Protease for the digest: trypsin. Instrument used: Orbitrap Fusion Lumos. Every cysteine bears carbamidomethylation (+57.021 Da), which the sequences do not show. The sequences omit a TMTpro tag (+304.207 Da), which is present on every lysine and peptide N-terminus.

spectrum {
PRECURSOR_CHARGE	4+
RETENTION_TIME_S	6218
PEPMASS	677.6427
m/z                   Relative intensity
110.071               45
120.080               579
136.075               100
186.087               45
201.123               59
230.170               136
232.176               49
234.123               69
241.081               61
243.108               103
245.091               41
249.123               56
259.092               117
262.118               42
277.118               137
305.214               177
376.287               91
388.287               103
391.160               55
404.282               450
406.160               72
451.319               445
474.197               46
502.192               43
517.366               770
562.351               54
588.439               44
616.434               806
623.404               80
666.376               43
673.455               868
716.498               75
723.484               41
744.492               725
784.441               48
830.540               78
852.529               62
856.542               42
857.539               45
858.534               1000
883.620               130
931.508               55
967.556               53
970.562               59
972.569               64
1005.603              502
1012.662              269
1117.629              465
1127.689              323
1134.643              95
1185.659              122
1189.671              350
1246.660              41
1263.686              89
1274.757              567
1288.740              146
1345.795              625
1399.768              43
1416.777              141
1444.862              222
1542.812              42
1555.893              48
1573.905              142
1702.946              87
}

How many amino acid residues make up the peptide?
Residue count: 16.

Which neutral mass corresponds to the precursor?
Computed: 2706.542 Da. Method: (m/z − 1.00728) × 4.

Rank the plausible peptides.
  VLVGANFEEVAFDEKK | near certain, 99%

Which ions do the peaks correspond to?
b6 858.534, b4 673.455, b3 616.434, b2 517.366, b5 744.492, y6 1345.795, imm(F) 120.080, y5 1274.757, b7 1005.603, b8-NH3 1117.629, b1 404.282, y1 451.319, y4 1127.689, y3 1012.662, y7 1444.862, cleaved tag 305.214, y8 1573.905, b11-NH3 1416.777, int. FE 277.118, y2 883.620, int. EE 259.092, int. GAN 243.108, b8 1134.643, a1 376.287, b9 1263.686, y9 1702.946, a6 830.540, a5 716.498, int. FEE 406.160, int. NF-CO 234.123, int. EE-H2O 241.081, int. FE-CO 249.123, int. NFE 391.160, int. EK 562.351, y8-H2O 1555.893, int. AN 186.087, a3 588.439, int. NF 262.118, b9-NH3 1246.660